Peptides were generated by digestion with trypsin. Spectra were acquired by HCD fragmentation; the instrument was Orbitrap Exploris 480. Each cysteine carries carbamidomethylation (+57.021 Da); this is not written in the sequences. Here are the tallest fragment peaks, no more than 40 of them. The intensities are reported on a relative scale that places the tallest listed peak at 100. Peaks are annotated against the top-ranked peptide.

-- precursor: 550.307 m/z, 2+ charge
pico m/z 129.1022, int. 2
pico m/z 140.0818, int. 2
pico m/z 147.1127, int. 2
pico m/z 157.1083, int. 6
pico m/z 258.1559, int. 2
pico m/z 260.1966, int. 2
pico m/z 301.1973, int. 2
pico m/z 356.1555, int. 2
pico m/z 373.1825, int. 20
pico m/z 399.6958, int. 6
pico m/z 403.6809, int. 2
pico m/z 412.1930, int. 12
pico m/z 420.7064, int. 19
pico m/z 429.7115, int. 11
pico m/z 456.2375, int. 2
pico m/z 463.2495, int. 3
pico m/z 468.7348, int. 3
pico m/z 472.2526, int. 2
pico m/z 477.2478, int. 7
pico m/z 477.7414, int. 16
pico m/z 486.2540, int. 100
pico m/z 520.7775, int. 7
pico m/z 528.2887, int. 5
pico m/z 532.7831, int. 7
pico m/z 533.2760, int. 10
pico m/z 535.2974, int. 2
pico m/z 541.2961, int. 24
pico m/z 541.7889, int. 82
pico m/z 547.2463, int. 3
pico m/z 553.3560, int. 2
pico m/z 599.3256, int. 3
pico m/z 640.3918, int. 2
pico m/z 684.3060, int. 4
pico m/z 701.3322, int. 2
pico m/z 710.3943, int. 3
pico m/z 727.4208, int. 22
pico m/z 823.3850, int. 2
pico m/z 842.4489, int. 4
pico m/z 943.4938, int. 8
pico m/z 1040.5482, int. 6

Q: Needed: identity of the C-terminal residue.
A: Lysine [K].

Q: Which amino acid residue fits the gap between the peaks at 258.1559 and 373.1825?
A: The gap amounts to 115.0266; the matching residue is aspartate (D) at residue mass 115.0269.

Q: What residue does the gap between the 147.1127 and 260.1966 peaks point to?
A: They sit 113.0839 apart, and that matches leucine or isoleucine (L/I) (residue mass 113.0841).

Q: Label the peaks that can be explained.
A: 147.11 y1, 260.20 y2, 553.36 y4, 640.39 y5, 727.42 y6, 842.45 y7, 943.49 y8, 472.25 y8++, 258.16 b2, 373.18 b3, 547.25 b5, 684.31 b6, 420.71 b7++, 477.25 b8++, 129.10 y1-H2O, 710.39 y6-NH3, 463.25 y8-H2O++, 356.16 b3-NH3, 823.39 b7-NH3, 412.19 b7-NH3++, 468.73 b8-NH3++, 541.30 p-H2O++, 541.79 p-NH3++

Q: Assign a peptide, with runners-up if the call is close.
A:
- RTDSSHRLK 90%

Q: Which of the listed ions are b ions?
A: b2, b3, b5, b6, b7 and b8.

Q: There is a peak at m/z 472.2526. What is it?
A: At m/z 472.2526 the ion is y8++, which denotes the last 8 residues (TDSSHRLK), charge 2+.

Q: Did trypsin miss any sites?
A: 2, C-terminal to R1 and R7.

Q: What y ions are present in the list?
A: y1, y2, y4, y5, y6, y7 and y8.